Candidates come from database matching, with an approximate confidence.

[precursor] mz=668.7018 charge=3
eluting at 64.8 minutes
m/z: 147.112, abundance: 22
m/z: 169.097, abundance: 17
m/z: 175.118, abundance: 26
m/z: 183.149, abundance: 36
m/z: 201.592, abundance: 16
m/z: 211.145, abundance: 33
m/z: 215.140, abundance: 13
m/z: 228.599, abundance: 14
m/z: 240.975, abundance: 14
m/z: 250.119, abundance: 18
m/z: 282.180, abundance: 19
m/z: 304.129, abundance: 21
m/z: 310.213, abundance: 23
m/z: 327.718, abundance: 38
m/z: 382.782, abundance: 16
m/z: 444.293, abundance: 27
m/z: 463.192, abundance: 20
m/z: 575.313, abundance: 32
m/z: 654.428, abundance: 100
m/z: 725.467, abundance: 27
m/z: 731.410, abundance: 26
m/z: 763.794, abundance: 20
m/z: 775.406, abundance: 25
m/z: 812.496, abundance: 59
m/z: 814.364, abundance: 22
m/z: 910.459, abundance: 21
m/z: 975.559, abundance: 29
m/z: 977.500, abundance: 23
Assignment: NYNALATPLAYSAPLVVAR
Probability correct: 90%
Calculated mass: 2003.0840 Da | Mass error: -0.2 ppm | Matched intensity: 62% | Bonds covered: 7 of 18 | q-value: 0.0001 | Precursor neutral mass: 2003.084 Da
Assigned peaks:
169.10 → internal AP
175.12 → y1+
183.15 → internal PL-CO
211.15 → internal PL
250.12 → a2+
282.18 → internal PLA
310.21 → internal PLV
327.72 → y6++
444.29 → y4+
463.19 → b4+
654.43 → y6+
725.47 → y7+
812.50 → y8+
975.56 → y9+

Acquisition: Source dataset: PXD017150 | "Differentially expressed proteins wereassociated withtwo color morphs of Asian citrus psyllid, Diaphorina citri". Species: Diaphorina citri. enzyme=trypsin. MS/MS acquired on Q Exactive.